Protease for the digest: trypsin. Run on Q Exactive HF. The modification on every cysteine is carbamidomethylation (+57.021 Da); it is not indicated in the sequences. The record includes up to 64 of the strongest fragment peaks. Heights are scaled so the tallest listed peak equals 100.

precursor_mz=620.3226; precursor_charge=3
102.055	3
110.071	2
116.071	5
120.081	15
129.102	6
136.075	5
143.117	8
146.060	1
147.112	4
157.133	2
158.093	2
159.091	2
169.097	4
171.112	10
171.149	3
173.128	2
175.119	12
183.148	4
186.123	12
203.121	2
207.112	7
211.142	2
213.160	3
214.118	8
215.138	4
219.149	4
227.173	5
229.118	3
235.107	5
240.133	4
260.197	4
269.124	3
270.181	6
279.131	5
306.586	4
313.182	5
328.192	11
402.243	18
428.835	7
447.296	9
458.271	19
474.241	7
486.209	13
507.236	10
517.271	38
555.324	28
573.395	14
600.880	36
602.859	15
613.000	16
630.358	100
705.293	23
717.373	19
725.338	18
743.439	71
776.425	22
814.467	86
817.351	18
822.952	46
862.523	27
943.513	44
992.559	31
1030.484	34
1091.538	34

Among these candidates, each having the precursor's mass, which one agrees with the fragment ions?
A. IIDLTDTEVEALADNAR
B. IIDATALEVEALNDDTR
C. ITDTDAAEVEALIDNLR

Candidate C, ITDTDAAEVEALIDNLR. Count of matched b and y ions: 2 for A, 2 for B and 9 for C.

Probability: 0.99
Fragment annotation: immonium E (102.055), y1-NH3 (158.093), y1 (175.119), b2 (215.138), y3 (402.243), y4 (517.271), y5 (630.358), y6 (743.439), y7 (814.467), b8 (817.351), y8 (943.513)